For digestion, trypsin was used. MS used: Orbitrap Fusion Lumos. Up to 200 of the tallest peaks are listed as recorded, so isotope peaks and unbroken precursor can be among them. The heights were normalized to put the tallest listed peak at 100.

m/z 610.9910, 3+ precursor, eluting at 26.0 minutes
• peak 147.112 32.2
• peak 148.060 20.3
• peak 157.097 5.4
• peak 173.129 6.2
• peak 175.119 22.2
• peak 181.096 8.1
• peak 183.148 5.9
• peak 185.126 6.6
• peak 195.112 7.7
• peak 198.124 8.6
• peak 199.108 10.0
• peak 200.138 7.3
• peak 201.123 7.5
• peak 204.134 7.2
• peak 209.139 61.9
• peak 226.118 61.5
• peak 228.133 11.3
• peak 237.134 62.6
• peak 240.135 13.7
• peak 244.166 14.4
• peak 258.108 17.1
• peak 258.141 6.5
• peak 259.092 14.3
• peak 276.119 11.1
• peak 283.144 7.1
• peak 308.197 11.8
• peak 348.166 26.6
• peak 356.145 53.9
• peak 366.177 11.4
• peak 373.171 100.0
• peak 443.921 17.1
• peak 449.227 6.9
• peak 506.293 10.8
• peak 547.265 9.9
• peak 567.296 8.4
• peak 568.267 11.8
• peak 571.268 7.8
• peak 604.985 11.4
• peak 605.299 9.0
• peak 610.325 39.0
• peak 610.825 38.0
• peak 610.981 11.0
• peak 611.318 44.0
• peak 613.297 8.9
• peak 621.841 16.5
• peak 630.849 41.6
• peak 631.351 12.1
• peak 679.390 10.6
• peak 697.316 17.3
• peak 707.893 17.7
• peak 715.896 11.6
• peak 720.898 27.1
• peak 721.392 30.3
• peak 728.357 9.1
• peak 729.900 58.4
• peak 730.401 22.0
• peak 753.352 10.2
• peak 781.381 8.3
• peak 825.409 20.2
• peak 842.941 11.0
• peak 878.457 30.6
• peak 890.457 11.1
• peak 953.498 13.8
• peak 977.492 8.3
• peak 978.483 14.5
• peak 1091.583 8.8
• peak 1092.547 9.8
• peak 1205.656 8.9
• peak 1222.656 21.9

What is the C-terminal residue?
Glutamate (E).

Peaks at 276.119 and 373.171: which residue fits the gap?
The spacing comes out at 97.052. That corresponds to proline (P), residue mass 97.053.

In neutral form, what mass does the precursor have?
Using (m/z − 1.00728) × 3, the mass is 1829.951 Da.

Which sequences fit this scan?
HVETTEKKPPLPTPQE (near certain)

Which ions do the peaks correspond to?
148.060 is y(1), 181.096 is int(PT-H2O), 195.112 is int(PP), 198.124 is int(PQ-CO), 199.108 is int(PT), 209.139 is a(2), 226.118 is int(PQ), 237.134 is b(2), 258.108 is y(2)-H2O, 259.092 is y(2)-NH3, 276.119 is y(2), 308.197 is int(PPL), 348.166 is b(3)-H2O, 356.145 is y(3)-NH3, 366.177 is b(3), 373.171 is y(3), 506.293 is int(PPLPT), 568.267 is b(5), 571.268 is y(5), 604.985 is precursor-H2O³⁺, 621.841 is b(11)-H2O²⁺, 630.849 is b(11)²⁺, 631.351 is b(11)²⁺ M+1, 697.316 is b(6), 720.898 is b(13)-H2O²⁺, 721.392 is b(13)-NH3²⁺, 729.900 is b(13)²⁺, 730.401 is b(13)²⁺ M+1, 825.409 is b(7), 878.457 is y(8), 953.498 is b(8)

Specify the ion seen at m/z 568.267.
mz=568.267; ion=b(5); description=the first 5 residues (HVETT), charge 1+

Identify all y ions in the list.
y1, y2, y3, y5 and y8.

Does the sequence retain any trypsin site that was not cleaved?
Count: 1. Location: after K7.

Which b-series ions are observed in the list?
b2, b3, b5, b6, b7, b8, b11 and b13.